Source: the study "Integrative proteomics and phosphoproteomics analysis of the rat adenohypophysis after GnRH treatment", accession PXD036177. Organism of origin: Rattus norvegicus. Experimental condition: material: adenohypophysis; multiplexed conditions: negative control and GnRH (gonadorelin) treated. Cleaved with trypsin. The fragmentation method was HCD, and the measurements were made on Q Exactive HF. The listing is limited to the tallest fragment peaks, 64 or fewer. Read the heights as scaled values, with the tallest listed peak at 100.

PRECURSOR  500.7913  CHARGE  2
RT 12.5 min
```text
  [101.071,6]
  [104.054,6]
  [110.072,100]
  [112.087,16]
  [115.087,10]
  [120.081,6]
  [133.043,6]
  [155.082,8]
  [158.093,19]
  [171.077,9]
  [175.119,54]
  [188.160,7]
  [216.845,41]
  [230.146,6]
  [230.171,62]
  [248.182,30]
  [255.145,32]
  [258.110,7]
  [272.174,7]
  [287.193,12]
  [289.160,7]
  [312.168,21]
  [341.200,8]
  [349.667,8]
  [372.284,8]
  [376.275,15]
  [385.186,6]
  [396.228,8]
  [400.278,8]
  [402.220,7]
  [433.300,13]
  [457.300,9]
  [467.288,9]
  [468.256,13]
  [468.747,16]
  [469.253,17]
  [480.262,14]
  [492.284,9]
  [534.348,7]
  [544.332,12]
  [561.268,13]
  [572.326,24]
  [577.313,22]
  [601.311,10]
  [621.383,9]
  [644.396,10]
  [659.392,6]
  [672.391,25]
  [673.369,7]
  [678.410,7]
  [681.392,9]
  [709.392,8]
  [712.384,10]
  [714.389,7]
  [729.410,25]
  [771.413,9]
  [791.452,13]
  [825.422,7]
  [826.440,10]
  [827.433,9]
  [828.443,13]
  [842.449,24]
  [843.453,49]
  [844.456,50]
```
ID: (+229.16)-GIGSQGPR (99%)
Modifications: a TMT 6/10/11-plex tag on the N-terminus
Elemental formula: C39[13C]4H74N13[15N]O13
Monoisotopic mass: 999.5664 Da
Precursor error: +1.6 ppm
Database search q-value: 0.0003
Source protein: Collagen alpha-1(XII) chain (Col12a1, P70560)
Species: Rattus norvegicus
Measured neutral mass: 999.568 Da
Residues whose order the peaks leave open: none
Assigned peaks:
ion	m/z
y1	175.119
y2	272.174
y6	601.311
y7	714.389
b1	287.193
b2	400.278
b3	457.300
b4	544.332
b5	672.391
b6	729.410
y1-NH3	158.093
y2-NH3	255.145
y3-NH3	312.168
b6-NH3	712.384
a2	372.284
a5	644.396
precursor-NH3++	492.284
immonium Q	101.071
immonium R-NH3	112.087
tag ion	230.171